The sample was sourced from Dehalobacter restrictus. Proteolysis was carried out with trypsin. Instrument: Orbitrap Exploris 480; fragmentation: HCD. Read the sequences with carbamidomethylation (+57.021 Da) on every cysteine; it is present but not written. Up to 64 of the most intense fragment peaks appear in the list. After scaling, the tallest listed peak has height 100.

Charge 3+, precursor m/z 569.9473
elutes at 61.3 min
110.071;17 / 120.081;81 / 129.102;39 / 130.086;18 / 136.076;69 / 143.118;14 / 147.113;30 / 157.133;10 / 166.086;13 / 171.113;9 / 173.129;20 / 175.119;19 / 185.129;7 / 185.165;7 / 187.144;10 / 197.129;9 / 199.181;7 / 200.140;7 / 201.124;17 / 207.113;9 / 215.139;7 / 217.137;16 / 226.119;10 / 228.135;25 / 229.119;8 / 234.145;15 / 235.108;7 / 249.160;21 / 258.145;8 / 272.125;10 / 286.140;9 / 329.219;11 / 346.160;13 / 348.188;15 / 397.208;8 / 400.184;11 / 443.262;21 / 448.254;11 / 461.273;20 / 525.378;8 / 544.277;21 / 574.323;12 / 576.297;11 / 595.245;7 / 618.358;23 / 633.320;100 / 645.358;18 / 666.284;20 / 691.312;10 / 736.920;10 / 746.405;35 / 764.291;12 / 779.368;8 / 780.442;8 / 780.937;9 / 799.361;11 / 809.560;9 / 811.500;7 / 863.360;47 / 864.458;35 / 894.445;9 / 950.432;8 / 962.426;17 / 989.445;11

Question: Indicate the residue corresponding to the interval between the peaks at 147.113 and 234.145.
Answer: The residue mass of serine (S) is 87.032, which matches the gap of 87.032.

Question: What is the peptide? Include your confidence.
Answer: VPEAFM[+15.9949]GDVIGDLNSK [99%]

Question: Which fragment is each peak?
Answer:
immonium F 120.081
y1-H2O 129.102
y1-NH3 130.086
int(IG-CO) 143.118
y1 147.113
y3-NH3^2 166.086
int(IG) 171.113
b2 197.129
int(LN-CO) 200.140
int(DL-CO) 201.124
int(LN) 228.135
int(DL) 229.119
y2 234.145
int(GDV) 272.125
int(IGD) 286.140
y3 348.188
b4 397.208
int(GDLN) 400.184
y4-H2O 443.262
y4 461.273
b5 544.277
y5 576.297
y6 633.320
b6 691.312
y7 746.405
b8-CH4SO 799.361
b8 863.360
b9 962.426
Probably co-isolated: DNHLDAIGNLAEAVQK/3 at m/z 569.96, with y5 574.323, b5 595.245, y6 645.358, b6 666.284, b7 779.368, b9 950.432